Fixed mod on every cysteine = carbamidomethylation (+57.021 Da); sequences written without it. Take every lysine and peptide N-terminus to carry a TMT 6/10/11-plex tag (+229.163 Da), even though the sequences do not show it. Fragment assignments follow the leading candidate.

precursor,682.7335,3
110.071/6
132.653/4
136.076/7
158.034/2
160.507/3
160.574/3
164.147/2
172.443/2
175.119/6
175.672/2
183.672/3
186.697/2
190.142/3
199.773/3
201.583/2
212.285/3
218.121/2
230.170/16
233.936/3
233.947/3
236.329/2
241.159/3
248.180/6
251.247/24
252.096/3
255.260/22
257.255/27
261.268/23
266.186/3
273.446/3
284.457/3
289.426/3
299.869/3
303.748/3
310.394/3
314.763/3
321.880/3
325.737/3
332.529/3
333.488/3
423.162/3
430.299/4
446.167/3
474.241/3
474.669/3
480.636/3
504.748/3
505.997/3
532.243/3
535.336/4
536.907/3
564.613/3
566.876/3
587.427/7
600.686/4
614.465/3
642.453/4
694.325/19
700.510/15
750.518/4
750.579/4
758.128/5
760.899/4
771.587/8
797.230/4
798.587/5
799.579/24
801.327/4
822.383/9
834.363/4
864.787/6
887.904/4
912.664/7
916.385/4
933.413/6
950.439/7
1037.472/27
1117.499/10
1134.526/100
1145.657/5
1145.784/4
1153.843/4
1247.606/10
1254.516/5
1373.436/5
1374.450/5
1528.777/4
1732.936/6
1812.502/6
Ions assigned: 136.076 (imm. Y); 175.119 (y1); 230.170 (cleaved tag); 474.241 (y4); 587.427 (b1); 694.325 (y6); 700.510 (b2); 771.587 (a3); 799.579 (b3); 822.383 (y7); 912.664 (b4); 933.413 (y8-NH3); 950.439 (y8); 1037.472 (y9); 1117.499 (y10-NH3); 1134.526 (y10); 1247.606 (y11)
Proposed peptide: KLVIPSQQGYGNQR, 99%
Modified residues: only the fixed ones; Molecular formula: C85[13C]8H154N24[15N]2O25; Mass error: -0.0 ppm; Bond coverage: 10 of 13; Protein match: peptidylprolyl isomerase (MGAL_10B081786, A0A8B6C2S6); Residues: 369-382; Species: Mytilus galloprovincialis; Order not fixed by the main ion series: G9-Y10, G11-Q13

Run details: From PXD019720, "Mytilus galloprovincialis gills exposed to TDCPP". The sample material stems from Mytilus galloprovincialis. The proteins underwent trypsin digestion. Acquisition was done on LTQ Orbitrap Elite.